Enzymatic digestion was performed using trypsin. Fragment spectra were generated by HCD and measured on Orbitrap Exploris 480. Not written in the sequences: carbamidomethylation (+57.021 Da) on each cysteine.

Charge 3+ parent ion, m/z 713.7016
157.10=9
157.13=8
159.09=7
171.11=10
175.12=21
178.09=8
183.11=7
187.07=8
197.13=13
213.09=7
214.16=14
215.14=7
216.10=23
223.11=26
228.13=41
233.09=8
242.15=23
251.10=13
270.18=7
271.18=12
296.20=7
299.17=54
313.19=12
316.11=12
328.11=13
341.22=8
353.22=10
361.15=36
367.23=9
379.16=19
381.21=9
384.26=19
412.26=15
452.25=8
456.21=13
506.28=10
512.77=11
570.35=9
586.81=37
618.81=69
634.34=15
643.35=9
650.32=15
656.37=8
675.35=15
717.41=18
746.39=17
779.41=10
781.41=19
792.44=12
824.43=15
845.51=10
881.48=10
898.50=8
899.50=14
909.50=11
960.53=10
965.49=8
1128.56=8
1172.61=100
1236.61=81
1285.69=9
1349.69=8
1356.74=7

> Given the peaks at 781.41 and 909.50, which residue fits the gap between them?
The observed gap, 128.09, agrees with the residue mass of lysine (K), 128.09.

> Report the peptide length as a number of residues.
Residue count: 19.

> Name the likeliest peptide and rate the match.
YSQLGVAALPDDKFQALM(+15.99)R
P(correct): 99%

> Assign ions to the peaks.
1172.61 y10-CH4SO
1236.61 y10
618.81 y10++
299.17 internal QLG
228.13 internal GVA
586.81 y10-CH4SO++
361.15 b3-H2O
223.11 a2
242.15 internal VAA
175.12 y1
379.16 b3
781.41 y6
717.41 y6-CH4SO
746.39 y13++
824.43 y15++
634.34 y5
675.35 y11++
456.21 internal PDDK
251.10 b2
328.11 internal PDD
313.19 internal QAL
792.44 y15-CH4SO++
909.50 y7
512.77 y8++
960.53 y8-CH4SO
353.22 internal AALP
506.28 y4
1285.69 y11-CH4SO
643.35 y11-CH4SO++
1349.69 y11
233.09 b2-H2O
270.18 internal LGV
1356.74 y12-CH4SO

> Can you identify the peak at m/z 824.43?
The peak at m/z 824.43 is assigned to y15++, which represents the last 15 residues (GVAALPDDKFQALMR), charge 2+.

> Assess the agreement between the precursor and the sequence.
The theoretical value, m/z 713.7016, yields a relative error of 0.0 ppm.

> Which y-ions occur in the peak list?
y1, y4, y5, y6, y7, y8, y10, y11, y13 and y15.

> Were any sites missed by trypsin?
The peptide has 1, after K13.